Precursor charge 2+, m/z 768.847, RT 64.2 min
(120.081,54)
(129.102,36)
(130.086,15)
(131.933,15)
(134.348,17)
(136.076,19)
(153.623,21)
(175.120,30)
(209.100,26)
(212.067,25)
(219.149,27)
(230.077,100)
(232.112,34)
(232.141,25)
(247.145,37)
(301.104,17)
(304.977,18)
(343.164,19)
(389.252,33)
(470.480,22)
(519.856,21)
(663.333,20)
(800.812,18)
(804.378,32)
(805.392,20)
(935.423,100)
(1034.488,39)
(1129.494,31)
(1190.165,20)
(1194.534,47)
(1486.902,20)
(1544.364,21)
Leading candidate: DNIC(cam)VMGNEDTIR, 0.90
Calculated monoisotopic mass: 1535.6708 Da | Matched intensity: 43% | Bonds covered: 7 of 12 | Precursor neutral mass: 1535.679 Da
Annotation: y1 at 175.120, y3 at 389.252, y7 at 804.378, y8 at 935.423, y9 at 1034.488, y10 at 1194.534, b2 at 230.077, b3 at 343.164, b2-H2O at 212.067

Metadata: Recorded for this sample: organism: Clostridium kluyveri-dominated enrichment culture; material: cell pellet; medium: mineral medium. Enzyme used for proteolysis: trypsin. Run on Q Exactive, fragmented with HCD.